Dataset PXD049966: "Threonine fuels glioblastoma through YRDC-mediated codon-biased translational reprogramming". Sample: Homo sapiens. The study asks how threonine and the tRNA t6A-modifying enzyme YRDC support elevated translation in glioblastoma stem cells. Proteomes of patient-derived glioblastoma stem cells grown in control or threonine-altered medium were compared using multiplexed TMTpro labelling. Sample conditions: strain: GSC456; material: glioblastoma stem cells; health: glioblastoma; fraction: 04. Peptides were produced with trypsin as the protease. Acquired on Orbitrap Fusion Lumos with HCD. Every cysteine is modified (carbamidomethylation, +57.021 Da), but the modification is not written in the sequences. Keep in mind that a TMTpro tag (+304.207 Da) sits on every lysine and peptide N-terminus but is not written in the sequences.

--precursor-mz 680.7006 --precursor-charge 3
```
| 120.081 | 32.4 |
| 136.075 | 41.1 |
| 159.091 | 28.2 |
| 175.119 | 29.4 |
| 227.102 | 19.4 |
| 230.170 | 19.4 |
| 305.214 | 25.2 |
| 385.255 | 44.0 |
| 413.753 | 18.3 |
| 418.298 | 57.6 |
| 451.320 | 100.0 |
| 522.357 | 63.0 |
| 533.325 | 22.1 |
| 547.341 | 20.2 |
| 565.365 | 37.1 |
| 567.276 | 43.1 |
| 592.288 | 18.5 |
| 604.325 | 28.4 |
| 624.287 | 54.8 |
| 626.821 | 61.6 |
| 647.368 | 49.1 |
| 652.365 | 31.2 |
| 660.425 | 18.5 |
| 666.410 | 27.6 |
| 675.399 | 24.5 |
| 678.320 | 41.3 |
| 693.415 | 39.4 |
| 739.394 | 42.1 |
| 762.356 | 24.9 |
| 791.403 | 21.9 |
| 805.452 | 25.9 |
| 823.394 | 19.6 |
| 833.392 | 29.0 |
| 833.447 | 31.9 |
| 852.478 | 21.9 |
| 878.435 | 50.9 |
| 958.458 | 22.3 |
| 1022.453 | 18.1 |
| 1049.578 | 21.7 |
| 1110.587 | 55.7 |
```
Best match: LDNWPPSQNAIDPLR
Reliability: 99%
Competing matches: none close
Theoretical neutral mass: 2039.0761 Da
Intensity explained: 29%
Bond coverage: 7 of 14
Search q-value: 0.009
Protein match: Interferon-induced protein with tetratricopeptide repeats 2 (IFIT2, P09913)
Observed mass: 2039.080 Da
Residues the ladder does not order: P6-D12, P13-L14
Annotation:
159.091: immonium W
175.119: y_1
305.214: whole tag
385.255: y_3
418.298: b_1
533.325: b_2
604.325: y_11²⁺
647.368: b_3
805.452: a_4
833.447: b_4
1110.587: y_10